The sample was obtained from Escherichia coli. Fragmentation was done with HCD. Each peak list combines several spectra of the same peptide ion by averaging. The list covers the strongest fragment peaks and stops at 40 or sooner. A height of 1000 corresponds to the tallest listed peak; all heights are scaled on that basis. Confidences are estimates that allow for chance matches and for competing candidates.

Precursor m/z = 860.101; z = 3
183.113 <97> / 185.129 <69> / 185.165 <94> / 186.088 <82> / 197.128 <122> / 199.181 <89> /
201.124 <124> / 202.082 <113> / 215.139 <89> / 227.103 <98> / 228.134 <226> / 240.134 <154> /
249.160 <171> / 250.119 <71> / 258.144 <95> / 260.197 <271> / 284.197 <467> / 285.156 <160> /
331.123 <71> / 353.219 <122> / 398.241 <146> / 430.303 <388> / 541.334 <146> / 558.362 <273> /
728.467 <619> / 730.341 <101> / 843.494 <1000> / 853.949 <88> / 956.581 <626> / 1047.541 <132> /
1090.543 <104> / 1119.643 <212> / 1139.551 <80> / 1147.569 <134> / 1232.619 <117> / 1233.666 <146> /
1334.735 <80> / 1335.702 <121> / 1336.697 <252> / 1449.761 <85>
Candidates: {"LGLN[+0.9840]SEEQKEDTNYLDGIQGLLK": 0.95}
Mods: deamidation on N4 | Calculated monoisotopic mass: 2577.2810 Da | Share of listed intensity explained: 63% | From protein: Uncharacterized protein YjjA (yjjA, P18390) | Position in protein: 104-126
Peak identities: 260.197 = y(2) | 430.303 = y(4) | 558.362 = y(5) | 728.467 = y(7) | 843.494 = y(8) | 956.581 = y(9) | 1119.643 = y(10) | 1334.735 = y(12) | 1449.761 = y(13) | 853.949 = y(15)^2 | 1090.543 = y(19)^2 | 284.197 = b(3) | 541.334 = y(5)-NH3 | 1139.551 = y(20)-NH3^2 | 186.088 = QG internal | 240.134 = KE-H2O internal | 258.144 = KE internal | 331.123 = DTN internal